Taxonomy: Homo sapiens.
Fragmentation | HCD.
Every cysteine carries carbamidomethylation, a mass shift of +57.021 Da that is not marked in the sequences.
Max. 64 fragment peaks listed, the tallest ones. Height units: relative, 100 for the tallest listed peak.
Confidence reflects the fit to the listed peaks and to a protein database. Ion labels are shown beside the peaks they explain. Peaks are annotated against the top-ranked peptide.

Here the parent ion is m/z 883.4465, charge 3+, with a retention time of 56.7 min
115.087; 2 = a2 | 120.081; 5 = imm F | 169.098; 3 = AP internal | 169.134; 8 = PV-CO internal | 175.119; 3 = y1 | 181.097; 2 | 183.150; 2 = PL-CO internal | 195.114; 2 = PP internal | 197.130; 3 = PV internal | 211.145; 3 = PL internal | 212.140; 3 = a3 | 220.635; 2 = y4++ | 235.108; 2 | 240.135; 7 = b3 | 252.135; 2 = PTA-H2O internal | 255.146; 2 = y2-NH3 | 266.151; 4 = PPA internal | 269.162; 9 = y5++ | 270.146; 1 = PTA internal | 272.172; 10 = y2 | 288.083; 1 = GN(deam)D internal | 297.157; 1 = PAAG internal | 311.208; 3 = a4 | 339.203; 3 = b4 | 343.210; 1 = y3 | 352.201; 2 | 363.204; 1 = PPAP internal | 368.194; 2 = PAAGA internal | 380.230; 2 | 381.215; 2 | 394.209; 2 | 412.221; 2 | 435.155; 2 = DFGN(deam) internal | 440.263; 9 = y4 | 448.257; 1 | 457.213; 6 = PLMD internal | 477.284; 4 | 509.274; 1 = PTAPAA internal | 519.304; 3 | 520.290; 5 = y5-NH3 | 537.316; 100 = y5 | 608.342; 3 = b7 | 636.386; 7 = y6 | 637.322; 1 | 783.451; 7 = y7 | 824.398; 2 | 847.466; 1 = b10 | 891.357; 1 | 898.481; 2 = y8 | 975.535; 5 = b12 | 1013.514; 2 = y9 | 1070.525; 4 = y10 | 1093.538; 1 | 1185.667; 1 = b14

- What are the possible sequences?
  AAPVPTAPAAGAPLMDFGN(deam)DFVPPAPR (0.99)

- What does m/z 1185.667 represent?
  The ion b14 gives the peak at m/z 1185.667; it corresponds to the first 14 residues (AAPVPTAPAAGAPL), charge 1+.

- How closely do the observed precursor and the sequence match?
  Computed m/z 883.4441, giving +2.7 ppm error.